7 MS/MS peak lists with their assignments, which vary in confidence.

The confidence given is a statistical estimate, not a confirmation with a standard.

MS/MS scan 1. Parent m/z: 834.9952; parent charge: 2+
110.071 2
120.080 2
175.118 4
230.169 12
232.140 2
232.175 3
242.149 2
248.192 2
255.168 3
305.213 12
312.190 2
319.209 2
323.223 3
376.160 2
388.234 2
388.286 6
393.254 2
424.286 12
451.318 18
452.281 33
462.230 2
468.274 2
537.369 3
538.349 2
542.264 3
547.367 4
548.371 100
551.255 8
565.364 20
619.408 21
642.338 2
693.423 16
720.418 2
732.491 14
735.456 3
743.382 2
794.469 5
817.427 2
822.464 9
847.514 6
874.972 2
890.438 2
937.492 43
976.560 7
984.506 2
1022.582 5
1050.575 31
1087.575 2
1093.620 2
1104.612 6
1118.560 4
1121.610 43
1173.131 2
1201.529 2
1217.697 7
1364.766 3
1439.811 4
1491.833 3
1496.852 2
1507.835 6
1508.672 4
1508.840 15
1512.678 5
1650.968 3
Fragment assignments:
| m/z | ion |
|---|---|
| 120.08 | immonium F |
| 242.15 | internal LQ |
| 305.21 | cleaved tag |
| 424.29 | a1 |
| 451.32 | y1 |
| 452.28 | b1 |
| 537.37 | a2 |
| 548.37 | y2 |
| 565.36 | b2 |
| 619.41 | y3 |
| 693.42 | b3 |
| 732.49 | y4 |
| 794.47 | a4 |
| 822.46 | b4 |
| 847.51 | y5 |
| 937.49 | b5 |
| 976.56 | y6 |
| 1022.58 | a6 |
| 1050.58 | b6 |
| 1093.62 | a7 |
| 1104.61 | y7 |
| 1121.61 | b7 |
| 1217.70 | y8 |
Hits:
1. [TMTpro]-FLQEN[Deamidated]LAPK[TMTpro]	very strong, 99%

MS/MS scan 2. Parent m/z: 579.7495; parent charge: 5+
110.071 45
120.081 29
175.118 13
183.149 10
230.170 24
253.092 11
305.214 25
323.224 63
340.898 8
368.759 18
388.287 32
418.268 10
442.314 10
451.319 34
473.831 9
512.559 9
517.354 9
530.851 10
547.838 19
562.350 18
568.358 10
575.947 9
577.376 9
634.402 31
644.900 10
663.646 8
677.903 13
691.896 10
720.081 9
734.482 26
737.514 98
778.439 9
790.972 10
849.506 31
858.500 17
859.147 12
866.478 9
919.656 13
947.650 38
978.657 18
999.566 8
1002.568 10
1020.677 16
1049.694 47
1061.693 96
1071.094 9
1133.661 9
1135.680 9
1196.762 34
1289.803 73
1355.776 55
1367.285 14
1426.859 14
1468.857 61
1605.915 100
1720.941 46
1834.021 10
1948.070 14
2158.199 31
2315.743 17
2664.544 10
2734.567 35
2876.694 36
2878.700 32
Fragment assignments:
| m/z | ion |
|---|---|
| 110.07 | immonium H |
| 120.08 | immonium F |
| 305.21 | cleaved tag |
| 340.90 | y3+++ |
| 442.31 | y2++ |
| 451.32 | y1 |
| 568.36 | y4++ |
| 575.95 | p-H2O^5 |
| 634.40 | b7++ |
| 737.51 | b1 |
| 778.44 | y8++ |
| 978.66 | b4 |
| 1020.68 | y3 |
| 1049.69 | b5 |
| 1196.76 | b6 |
Hits:
1. [TMTpro]-K[TMTpro]AIGAFAAADSFDHK[TMTpro]K[TMTpro] via the M+1 peak	very strong, 99%

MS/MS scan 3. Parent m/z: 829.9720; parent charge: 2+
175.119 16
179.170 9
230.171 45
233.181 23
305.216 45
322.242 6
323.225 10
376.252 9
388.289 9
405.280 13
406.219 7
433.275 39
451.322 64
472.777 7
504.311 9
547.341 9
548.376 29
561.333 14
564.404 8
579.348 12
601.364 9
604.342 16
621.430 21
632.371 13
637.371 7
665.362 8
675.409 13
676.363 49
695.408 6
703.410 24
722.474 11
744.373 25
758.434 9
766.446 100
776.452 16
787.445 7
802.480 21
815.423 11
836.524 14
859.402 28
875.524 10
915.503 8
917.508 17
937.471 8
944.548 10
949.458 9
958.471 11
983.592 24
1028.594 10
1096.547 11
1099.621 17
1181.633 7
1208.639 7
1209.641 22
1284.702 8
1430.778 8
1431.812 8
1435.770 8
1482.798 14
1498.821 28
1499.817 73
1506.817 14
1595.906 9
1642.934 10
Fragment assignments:
| m/z | ion |
|---|---|
| 305.22 | cleaved tag |
| 405.28 | a1 |
| 433.28 | b1 |
| 451.32 | y1 |
| 561.33 | b2 |
| 564.40 | y2 |
| 621.43 | y3 |
| 676.36 | b3 |
| 722.47 | y4 |
| 836.52 | y5 |
| 937.47 | b5 |
| 983.59 | y6 |
| 1208.64 | b8 |
| 1209.64 | y8-NH3 |
Hits:
1. [TMTpro]-QQN[Deamidated]FNTGIK[TMTpro]	very strong, 99%

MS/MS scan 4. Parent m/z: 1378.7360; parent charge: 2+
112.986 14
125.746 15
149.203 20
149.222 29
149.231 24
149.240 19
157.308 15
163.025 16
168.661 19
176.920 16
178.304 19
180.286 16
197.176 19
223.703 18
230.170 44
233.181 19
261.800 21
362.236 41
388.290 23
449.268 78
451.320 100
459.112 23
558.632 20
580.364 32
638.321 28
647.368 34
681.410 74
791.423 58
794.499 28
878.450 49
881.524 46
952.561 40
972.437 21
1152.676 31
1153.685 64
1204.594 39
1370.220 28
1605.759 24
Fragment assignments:
| m/z | ion |
|---|---|
| 362.24 | b1 |
| 449.27 | b2 |
| 451.32 | y1 |
| 580.36 | y2 |
| 647.37 | b4 |
| 681.41 | y3 |
| 791.42 | b6 |
| 794.50 | y4 |
| 878.45 | b7 |
| 881.52 | y5 |
| 952.56 | y6 |
| 1152.68 | y8 |
| 1153.69 | y8 M+1 |
Hits:
1. [TMTpro]-GSPTGSSPNNASELSLASLTEK[TMTpro] via the M+1 peak	strong, 95%

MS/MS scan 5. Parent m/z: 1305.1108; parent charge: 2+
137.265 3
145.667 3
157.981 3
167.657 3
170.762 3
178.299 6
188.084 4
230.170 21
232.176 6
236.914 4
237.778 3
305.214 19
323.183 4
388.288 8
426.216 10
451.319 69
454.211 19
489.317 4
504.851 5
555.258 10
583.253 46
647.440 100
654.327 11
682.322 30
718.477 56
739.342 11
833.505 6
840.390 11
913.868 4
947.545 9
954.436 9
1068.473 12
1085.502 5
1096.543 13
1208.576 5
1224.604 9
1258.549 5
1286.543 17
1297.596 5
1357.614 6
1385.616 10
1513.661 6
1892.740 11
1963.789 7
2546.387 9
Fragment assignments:
| m/z | ion |
|---|---|
| 305.21 | cleaved tag |
| 426.22 | a1 |
| 451.32 | y1 |
| 454.21 | b1 |
| 555.26 | a2 |
| 583.25 | b2 |
| 647.44 | y3 |
| 654.33 | a3 |
| 682.32 | b3 |
| 718.48 | y4 |
| 739.34 | b4 |
| 833.51 | y5 |
| 840.39 | b5 |
| 947.55 | y6 |
| 954.44 | b6 |
| 1068.47 | b7 |
| 1096.54 | y7 |
| 1224.60 | y8 |
| 1258.55 | a8 |
| 1286.54 | b8 |
| 1357.61 | a9 |
| 1385.62 | b9 |
| 1513.66 | b10 |
Hits:
1. [+304.2071]-C[+45.9877]EVGTNNW[+31.9898]VQC[+45.9877]NDAPVK[+304.2071]	weak, 40%
2. something unlisted	weak, 60%

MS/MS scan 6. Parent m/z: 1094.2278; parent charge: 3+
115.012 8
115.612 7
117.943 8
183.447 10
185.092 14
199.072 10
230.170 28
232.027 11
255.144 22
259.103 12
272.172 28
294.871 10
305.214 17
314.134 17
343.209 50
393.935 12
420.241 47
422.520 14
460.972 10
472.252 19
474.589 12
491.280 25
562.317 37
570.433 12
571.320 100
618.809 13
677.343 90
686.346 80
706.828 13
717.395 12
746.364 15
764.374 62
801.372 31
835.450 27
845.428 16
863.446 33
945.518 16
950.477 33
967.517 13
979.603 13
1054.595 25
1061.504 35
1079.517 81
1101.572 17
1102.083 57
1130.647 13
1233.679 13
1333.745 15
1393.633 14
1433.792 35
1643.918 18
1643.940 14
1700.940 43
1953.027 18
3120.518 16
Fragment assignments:
| m/z | ion |
|---|---|
| 185.09 | internal PS |
| 255.14 | y2-NH3 |
| 272.17 | y2 |
| 305.21 | cleaved tag |
| 314.13 | internal SEP |
| 343.21 | y3 |
| 420.24 | b1 |
| 472.25 | y4 |
| 491.28 | b2 |
| 562.32 | b3 |
| 571.32 | y5 |
| 677.34 | b4 |
| 686.35 | y6 |
| 717.40 | y10++ |
| 746.36 | b5-H2O |
| 764.37 | b5 |
| 801.37 | y7 |
| 835.45 | a6 |
| 845.43 | b6-H2O |
| 863.45 | b6 |
| 950.48 | b7 |
| 1061.50 | b8-H2O |
| 1079.52 | b8 |
| 1101.57 | y18++ |
| 1233.68 | y8 |
| 1433.79 | y10 |
| 1643.94 | y12 |
| 1700.94 | y13 |
Hits:
1. [TMTpro]-N[Deamidated]AADSVSEPSESTGPITVK[TMTpro]DDVEAPR	very strong, 99%

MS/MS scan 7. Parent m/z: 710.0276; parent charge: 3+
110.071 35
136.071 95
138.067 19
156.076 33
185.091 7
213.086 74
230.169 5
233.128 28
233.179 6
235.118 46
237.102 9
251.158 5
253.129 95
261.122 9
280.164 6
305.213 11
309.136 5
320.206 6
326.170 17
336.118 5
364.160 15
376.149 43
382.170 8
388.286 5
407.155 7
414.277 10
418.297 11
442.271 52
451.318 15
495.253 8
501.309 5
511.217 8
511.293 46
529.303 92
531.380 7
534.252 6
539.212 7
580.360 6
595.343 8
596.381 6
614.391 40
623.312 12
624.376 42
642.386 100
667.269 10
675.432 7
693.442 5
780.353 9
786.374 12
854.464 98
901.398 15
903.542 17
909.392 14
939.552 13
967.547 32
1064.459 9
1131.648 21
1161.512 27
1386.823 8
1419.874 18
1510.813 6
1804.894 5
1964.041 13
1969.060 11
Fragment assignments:
| m/z | ion |
|---|---|
| 110.07 | immonium H |
| 156.08 | y1 |
| 185.09 | internal PD-CO |
| 213.09 | internal PD |
| 233.13 | internal PY-CO |
| 235.12 | y2-H2O |
| 253.13 | y2 |
| 261.12 | internal PY |
| 305.21 | cleaved tag |
| 326.17 | internal LPD |
| 336.12 | internal DYG |
| 364.16 | y3-H2O |
| 376.15 | internal PYD |
| 382.17 | y3 |
| 407.16 | internal DYGA |
| 414.28 | a1 |
| 442.27 | b1 |
| 495.25 | y4 |
| 501.31 | a2 |
| 511.29 | b2-H2O |
| 529.30 | b2 |
| 539.21 | internal PYDY |
| 614.39 | a3 |
| 623.31 | y6 |
| 624.38 | b3-H2O |
| 642.39 | b3 |
| 667.27 | internal PYDYGA |
| 786.37 | y7 |
| 854.46 | b5 |
| 901.40 | y8 |
| 939.55 | a6 |
| 967.55 | b6 |
| 1064.46 | y9 |
| 1161.51 | y10 |
Hits:
1. [TMTpro]-HSLPDLPYDYGALEPH	very strong, 99%

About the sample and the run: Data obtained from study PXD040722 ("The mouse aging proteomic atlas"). The sample analysed here came from Mus musculus. Enzymatic digestion was performed using trypsin. Source instrument: Orbitrap Fusion Lumos.